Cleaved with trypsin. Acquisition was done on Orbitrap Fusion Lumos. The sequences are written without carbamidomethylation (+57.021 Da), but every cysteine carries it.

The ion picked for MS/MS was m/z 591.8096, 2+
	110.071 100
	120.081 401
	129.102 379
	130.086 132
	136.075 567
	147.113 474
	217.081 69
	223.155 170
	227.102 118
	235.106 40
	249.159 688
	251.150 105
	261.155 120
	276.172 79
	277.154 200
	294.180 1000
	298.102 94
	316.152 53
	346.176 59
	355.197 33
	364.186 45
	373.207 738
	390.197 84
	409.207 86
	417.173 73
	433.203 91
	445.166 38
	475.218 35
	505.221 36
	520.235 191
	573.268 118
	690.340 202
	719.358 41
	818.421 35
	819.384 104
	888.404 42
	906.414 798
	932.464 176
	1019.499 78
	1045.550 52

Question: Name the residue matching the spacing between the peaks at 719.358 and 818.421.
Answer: They sit 99.063 apart, and that matches valine (V) (residue mass 99.068).

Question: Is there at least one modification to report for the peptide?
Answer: No.

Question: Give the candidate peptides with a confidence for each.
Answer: HINVTIDGGEK
Estimated confidence: secure, 99%

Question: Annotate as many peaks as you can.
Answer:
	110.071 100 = Imm-H
	120.081 401 = n/a
	129.102 379 = y1-H2O
	130.086 132 = y1-NH3
	136.075 567 = n/a
	147.113 474 = y1
	217.081 69 = n/a
	223.155 170 = a2
	227.102 118 = n/a
	235.106 40 = n/a
	249.159 688 = n/a
	251.150 105 = b2
	261.155 120 = n/a
	276.172 79 = n/a
	277.154 200 = n/a
	294.180 1000 = n/a
	298.102 94 = n/a
	316.152 53 = y3-NH3
	346.176 59 = n/a
	355.197 33 = n/a
	364.186 45 = n/a
	373.207 738 = n/a
	390.197 84 = y4
	409.207 86 = n/a
	417.173 73 = n/a
	433.203 91 = n/a
	445.166 38 = n/a
	475.218 35 = n/a
	505.221 36 = y5
	520.235 191 = n/a
	573.268 118 = n/a
	690.340 202 = n/a
	719.358 41 = y7
	818.421 35 = y8
	819.384 104 = n/a
	888.404 42 = n/a
	906.414 798 = n/a
	932.464 176 = y9
	1019.499 78 = n/a
	1045.550 52 = y10

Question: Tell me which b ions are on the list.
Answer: b2.